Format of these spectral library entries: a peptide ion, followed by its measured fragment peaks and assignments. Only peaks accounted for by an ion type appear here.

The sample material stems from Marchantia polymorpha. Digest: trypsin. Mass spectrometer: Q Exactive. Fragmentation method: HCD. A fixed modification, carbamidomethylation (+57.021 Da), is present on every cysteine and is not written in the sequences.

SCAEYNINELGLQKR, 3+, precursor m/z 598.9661
mz:101.071 ab:34 "immonium Q"
mz:102.056 ab:53 "immonium E"
mz:133.044 ab:21 "immonium C(cam)"
mz:136.076 ab:79 "immonium Y"
mz:175.119 ab:100 "y1"
mz:220.076 ab:28 "a2"
mz:248.070 ab:78 "b2"
mz:319.107 ab:18 "b3"
mz:592.841 ab:17 "y10++"
mz:601.383 ab:63 "y5"
mz:665.860 ab:16 "y11-NH3++"
mz:674.374 ab:36 "y11++"
mz:714.457 ab:30 "y6"
mz:729.895 ab:14 "y12-H2O++"
mz:738.890 ab:16 "y12++"
mz:774.418 ab:68 "y13++"
mz:843.508 ab:23 "y7"
mz:957.553 ab:54 "y8"
Confidence in the match: 0.99